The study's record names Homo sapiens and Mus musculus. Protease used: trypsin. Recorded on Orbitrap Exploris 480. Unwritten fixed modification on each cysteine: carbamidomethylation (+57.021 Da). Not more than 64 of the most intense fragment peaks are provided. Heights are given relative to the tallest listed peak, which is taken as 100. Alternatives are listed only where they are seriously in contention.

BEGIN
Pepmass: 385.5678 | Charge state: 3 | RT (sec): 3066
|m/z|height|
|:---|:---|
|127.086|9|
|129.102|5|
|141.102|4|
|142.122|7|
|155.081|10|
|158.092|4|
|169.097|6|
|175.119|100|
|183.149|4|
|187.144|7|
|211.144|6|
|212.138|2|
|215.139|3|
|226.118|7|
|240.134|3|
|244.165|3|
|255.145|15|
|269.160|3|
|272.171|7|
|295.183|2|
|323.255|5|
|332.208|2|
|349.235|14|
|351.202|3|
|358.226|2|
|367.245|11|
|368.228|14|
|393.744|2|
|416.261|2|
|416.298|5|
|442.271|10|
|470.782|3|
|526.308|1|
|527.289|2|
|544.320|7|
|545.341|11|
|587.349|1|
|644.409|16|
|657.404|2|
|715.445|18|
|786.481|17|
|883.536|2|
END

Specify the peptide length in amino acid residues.
Peptide length = 11 residues.

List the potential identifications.
LTGPAAVELKR
Certainty: firm

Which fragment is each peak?
175.119 y1+, 715.445 y6+, 786.481 y7+, 644.409 y5+, 545.341 y4+, 155.081 int(GP), 442.271 y8++, 127.086 int(GP-CO), 187.144 a2+, 226.118 int(GPA), 169.097 int(PA), 416.298 y3+, 141.102 int(PA-CO), 158.092 y1-NH3+, 244.165 a3+, 215.139 b2+, 240.134 int(PAA), 351.202 b4-H2O+, 470.782 y9++, 295.183 y8+++, 358.226 y6++, 393.744 y7++, 883.536 y8+